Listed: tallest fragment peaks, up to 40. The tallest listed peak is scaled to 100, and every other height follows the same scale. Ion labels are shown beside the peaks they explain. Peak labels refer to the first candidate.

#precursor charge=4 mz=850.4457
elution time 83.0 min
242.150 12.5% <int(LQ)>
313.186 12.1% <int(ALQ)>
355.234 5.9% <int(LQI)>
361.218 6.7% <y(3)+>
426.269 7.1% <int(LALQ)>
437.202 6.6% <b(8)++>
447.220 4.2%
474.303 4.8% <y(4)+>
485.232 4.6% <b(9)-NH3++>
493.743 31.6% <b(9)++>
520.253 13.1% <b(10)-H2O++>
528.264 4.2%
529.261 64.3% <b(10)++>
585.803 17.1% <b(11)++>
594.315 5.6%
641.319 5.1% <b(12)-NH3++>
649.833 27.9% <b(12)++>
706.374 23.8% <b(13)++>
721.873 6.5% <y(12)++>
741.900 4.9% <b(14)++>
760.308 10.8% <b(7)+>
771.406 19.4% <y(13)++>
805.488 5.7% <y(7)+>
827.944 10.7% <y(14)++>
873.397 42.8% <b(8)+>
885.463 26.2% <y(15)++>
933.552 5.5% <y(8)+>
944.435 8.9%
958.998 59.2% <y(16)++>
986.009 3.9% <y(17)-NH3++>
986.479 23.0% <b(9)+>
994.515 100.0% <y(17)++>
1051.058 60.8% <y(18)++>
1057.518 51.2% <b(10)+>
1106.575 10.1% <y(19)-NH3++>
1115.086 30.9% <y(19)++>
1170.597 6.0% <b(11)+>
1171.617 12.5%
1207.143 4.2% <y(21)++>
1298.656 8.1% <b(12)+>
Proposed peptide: SENKDDALLALQIAFDLVENEHQAFLLSVR (near certain)
Elemental formula: C151H240N40O49
Monoisotopic mass: 3397.7518 Da
Mass error: +0.6 ppm
Intensity explained: 95%
Stretches of unproven order: S1-A7, E19-H22, A24-L26, S28-R30

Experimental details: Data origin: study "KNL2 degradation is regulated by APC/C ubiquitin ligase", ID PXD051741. Source species: Arabidopsis thaliana. The proteins underwent trypsin digestion. Analysis was carried out on maXis.